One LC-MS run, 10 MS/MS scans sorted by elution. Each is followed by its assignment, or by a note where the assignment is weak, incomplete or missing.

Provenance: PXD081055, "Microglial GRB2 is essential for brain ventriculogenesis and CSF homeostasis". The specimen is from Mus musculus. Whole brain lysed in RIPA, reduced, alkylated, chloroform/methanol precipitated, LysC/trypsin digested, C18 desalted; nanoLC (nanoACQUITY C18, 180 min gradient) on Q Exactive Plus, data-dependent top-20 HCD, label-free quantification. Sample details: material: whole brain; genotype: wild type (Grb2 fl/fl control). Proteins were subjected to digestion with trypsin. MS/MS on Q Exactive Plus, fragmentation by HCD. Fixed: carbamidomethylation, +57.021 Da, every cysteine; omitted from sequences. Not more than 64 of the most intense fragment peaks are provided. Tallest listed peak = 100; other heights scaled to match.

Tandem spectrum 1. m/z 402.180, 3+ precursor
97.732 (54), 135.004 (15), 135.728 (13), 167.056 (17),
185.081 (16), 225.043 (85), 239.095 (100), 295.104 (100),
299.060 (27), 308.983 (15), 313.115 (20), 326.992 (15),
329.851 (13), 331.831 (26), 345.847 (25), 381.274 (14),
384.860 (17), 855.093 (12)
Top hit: no reliable match

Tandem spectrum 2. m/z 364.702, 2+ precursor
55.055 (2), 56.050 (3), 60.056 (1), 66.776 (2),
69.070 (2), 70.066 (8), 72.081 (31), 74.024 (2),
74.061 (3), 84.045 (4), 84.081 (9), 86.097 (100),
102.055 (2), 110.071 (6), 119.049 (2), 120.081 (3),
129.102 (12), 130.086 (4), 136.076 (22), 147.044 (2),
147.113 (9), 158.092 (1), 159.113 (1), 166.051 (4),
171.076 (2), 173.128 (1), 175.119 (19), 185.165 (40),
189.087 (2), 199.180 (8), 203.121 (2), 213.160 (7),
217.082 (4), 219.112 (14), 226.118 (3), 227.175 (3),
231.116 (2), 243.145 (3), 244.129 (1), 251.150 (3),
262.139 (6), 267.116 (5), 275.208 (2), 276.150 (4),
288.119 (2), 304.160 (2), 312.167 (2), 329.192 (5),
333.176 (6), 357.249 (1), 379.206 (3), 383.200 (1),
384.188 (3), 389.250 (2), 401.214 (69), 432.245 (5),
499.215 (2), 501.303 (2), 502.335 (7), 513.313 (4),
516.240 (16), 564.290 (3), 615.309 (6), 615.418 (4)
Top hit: no peptide assigned

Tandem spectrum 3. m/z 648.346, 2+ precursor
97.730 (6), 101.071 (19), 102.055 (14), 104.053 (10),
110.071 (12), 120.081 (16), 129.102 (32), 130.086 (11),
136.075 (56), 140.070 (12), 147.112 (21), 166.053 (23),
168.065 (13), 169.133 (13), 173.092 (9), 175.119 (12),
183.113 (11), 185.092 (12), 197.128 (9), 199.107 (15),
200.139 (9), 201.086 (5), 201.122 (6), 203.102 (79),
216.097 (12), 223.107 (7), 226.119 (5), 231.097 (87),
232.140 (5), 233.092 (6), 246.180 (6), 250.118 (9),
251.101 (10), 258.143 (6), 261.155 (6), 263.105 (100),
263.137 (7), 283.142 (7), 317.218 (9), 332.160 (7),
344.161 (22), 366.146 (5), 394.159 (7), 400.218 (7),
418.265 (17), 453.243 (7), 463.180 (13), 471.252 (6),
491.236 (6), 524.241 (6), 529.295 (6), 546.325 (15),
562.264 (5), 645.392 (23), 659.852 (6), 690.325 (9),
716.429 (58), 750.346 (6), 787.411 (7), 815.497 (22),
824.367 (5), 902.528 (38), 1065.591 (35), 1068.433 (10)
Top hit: TEYSVAVQTAVK
P(correct): 0.99
Theoretical neutral mass: 1294.6769 Da | Explained intensity: 58% | Order not shown by the fragments: T1-E2
Assigned peaks: 101.07 (immonium Q); 102.06 (immonium E); 129.10 (y1-H2O); 130.09 (y1-NH3); 136.08 (immonium Y); 147.11 (y1); 173.09 (TA internal); 203.10 (a2); 223.11 (YS-CO internal); 231.10 (b2); 233.09 (YS-H2O internal); 246.18 (y2); 251.10 (YS internal); 258.14 (SVA internal); 317.22 (y3); 394.16 (b3); 400.22 (AVQT internal); 418.27 (y4); 463.18 (b4-H2O); 529.30 (y5-NH3); 546.33 (y5); 645.39 (y6); 716.43 (y7); 815.50 (y8); 902.53 (y9); 1065.59 (y10)

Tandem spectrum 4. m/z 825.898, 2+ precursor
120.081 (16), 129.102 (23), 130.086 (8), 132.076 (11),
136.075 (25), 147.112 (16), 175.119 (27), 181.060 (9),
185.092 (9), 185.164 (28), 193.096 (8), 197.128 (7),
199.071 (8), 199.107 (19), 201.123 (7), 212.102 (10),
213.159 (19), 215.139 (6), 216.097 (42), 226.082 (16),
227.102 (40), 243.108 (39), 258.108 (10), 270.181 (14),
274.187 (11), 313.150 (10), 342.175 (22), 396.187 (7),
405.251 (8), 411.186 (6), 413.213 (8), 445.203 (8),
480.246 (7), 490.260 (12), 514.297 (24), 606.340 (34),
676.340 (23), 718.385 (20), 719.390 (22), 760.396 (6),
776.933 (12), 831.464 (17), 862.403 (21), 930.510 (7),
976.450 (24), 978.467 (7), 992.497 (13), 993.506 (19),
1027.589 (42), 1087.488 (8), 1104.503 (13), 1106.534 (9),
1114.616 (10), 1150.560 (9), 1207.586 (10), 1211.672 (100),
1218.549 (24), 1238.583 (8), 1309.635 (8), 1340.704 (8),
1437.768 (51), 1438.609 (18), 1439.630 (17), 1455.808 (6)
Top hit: VLGYNQNGEWSEVR
P(correct): 0.99
Theoretical neutral mass: 1649.7798 Da | Explained intensity: 22% | Order not shown by the fragments: V1-L2, G8-E9, S11-E12
Assigned peaks: 136.08 (immonium Y); 175.12 (y1); 185.16 (a2); 213.16 (b2); 270.18 (b3); 274.19 (y2); 490.26 (y4); 676.34 (y5); 862.40 (y7); 976.45 (y8); 1087.49 (y9-NH3); 1104.50 (y9); 1218.55 (y10)

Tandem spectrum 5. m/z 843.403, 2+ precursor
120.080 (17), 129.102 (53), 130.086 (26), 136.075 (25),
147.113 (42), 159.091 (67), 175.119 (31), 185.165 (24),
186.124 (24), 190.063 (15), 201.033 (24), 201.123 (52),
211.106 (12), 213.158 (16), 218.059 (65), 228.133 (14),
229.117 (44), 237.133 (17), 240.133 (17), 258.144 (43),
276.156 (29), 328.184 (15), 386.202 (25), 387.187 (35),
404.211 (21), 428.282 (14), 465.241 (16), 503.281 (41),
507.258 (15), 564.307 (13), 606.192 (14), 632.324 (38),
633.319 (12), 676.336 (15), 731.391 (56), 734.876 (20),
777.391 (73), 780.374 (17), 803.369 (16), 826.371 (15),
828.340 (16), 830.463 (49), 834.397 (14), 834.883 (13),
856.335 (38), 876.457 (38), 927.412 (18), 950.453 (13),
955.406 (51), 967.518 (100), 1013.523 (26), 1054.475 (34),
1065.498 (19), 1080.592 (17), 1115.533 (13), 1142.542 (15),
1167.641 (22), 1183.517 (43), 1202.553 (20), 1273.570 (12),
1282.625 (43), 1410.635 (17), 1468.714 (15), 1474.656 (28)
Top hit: GCWDSIHVVEVQEK
P(correct): 0.99
Theoretical neutral mass: 1684.7879 Da | Explained intensity: 68% | Order not shown by the fragments: G1-C2, W3-D4
Assigned peaks: 129.10 (y1-H2O); 130.09 (y1-NH3); 147.11 (y1); 159.09 (immonium W); 190.06 (a2); 201.12 (SI internal); 211.11 (VE-H2O internal); 218.06 (b2); 228.13 (VQ internal); 229.12 (VE internal); 237.13 (HV internal); 258.14 (y2-H2O); 276.16 (y2); 328.18 (VVE internal); 386.20 (y3-H2O); 387.19 (y3-NH3); 404.21 (y3); 465.24 (HVVE internal); 503.28 (y4); 606.19 (b5); 632.32 (y5); 633.32 (y11-NH3²⁺); 731.39 (y6); 734.88 (y12²⁺); 828.34 (a7); 830.46 (y7); 834.40 (p-H2O²⁺); 834.88 (p-NH3²⁺); 856.34 (b7); 927.41 (a8); 955.41 (b8); 967.52 (y8); 1054.48 (b9); 1080.59 (y9); 1167.64 (y10); 1183.52 (b10); 1410.64 (b12); 1468.71 (y12)

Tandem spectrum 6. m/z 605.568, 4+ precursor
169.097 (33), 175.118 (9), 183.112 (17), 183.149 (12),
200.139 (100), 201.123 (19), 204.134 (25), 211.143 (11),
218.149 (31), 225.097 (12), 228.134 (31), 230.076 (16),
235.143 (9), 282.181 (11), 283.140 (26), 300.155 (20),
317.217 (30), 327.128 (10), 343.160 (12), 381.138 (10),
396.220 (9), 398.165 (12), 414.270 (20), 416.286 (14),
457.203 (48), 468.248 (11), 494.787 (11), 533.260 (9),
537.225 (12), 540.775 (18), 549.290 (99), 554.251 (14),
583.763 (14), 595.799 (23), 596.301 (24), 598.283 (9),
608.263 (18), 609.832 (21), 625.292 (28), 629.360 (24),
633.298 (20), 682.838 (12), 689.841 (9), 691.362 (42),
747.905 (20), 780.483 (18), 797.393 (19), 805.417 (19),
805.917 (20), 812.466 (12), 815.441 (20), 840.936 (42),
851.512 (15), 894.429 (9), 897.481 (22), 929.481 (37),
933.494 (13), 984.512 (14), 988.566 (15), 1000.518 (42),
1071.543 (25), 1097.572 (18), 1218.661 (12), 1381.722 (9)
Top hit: no reliable match
Part of the spectrum fits: IPANWTNPLGK [z=2] - 204.13 (y2); 211.14 (b2); 282.18 (b3); 317.22 (y3); 414.27 (y4); 629.36 (y6); 797.39 (b7); 815.44 (y7); 929.48 (y8); 1000.52 (y9); 1097.57 (y10)

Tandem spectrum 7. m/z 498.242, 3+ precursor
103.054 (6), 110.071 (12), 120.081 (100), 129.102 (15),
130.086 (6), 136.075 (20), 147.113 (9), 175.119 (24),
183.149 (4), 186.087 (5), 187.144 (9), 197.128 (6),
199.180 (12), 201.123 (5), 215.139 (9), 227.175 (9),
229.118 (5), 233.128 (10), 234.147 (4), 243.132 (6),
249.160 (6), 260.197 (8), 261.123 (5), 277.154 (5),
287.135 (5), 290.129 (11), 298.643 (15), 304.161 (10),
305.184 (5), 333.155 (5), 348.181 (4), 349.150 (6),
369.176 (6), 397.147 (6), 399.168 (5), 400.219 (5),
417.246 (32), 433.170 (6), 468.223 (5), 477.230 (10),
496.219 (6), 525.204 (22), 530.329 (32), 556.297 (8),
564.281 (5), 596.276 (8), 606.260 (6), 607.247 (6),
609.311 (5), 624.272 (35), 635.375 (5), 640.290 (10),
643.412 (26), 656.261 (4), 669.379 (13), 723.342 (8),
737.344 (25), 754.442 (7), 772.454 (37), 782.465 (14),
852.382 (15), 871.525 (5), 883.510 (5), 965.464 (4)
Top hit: IYANFFPYGDASK
P(correct): 0.99
Theoretical neutral mass: 1491.7034 Da | Explained intensity: 33% | Order not shown by the fragments: I1-Y2, A3-F6, G9-D10
Assigned peaks: 120.08 (immonium F); 129.10 (y1-H2O); 130.09 (y1-NH3); 136.08 (immonium Y); 147.11 (y1); 234.15 (y2); 249.16 (a2); 277.15 (b2); 305.18 (y3); 333.16 (ANF internal); 349.15 (YAN internal); 369.18 (y7²⁺); 433.17 (PYGD internal); 477.23 (y5); 496.22 (YANF internal); 640.29 (y6); 737.34 (y7)
Probable co-eluting peptide: SGHDQVVELLLER [z=3] - 175.12 (y1); 304.16 (y2); 397.15 (b4); 417.25 (y3); 525.20 (b5); 530.33 (y4); 624.27 (b6); 643.41 (y5); 723.34 (b7); 772.45 (y6); 852.38 (b8); 871.53 (y7); 965.46 (b9)

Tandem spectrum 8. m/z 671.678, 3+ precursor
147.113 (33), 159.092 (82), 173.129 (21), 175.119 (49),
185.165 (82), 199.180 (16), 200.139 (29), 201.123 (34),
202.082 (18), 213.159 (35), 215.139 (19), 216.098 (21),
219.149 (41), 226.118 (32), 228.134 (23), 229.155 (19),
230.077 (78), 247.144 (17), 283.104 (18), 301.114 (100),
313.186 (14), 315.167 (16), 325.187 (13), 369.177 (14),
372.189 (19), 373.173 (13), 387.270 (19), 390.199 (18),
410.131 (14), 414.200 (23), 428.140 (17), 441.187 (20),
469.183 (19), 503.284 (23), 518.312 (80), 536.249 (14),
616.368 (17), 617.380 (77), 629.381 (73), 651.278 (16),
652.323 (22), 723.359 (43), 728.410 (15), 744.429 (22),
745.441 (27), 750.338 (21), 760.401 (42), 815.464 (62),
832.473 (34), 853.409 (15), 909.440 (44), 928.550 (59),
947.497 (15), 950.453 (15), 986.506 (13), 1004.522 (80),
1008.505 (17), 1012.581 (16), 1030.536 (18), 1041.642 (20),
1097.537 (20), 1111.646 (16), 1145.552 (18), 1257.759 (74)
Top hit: none found
Part of the spectrum fits: DNALLAQLIQDK [z=2] - 147.11 (y1); 230.08 (b2); 301.11 (b3); 390.20 (y3); 414.20 (b4); 503.28 (y4); 616.37 (y5); 744.43 (y6); 815.46 (y7); 928.55 (y8)

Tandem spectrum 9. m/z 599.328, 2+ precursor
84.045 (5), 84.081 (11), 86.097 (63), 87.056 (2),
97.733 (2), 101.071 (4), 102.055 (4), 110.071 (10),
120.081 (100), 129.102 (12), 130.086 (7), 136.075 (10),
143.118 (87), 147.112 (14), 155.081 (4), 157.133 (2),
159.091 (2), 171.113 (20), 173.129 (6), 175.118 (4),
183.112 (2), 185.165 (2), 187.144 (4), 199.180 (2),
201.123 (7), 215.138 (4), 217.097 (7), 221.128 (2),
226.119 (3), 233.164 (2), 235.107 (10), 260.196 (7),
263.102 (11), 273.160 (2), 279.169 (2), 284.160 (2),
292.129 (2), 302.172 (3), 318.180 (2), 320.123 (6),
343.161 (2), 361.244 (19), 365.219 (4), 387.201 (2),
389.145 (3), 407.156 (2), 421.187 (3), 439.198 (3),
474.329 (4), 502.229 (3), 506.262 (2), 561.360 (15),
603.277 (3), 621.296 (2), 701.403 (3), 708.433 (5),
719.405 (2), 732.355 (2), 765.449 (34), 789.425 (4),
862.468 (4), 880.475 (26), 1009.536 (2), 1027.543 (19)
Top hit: no peptide assigned

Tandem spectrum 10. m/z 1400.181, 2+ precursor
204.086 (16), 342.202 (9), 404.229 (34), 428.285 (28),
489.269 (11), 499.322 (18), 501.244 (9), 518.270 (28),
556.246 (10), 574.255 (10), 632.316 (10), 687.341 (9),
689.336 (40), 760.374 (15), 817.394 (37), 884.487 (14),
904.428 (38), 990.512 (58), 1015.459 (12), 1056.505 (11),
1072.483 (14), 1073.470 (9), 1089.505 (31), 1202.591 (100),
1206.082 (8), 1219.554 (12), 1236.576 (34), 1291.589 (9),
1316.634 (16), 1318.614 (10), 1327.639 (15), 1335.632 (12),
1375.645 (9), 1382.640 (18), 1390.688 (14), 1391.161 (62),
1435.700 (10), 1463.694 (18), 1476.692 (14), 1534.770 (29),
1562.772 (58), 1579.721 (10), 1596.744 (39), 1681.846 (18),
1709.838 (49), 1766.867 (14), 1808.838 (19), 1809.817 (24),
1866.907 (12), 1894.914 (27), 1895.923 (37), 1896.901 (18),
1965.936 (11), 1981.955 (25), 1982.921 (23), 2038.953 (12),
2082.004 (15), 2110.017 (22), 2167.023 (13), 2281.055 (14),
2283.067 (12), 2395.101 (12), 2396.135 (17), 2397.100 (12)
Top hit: none found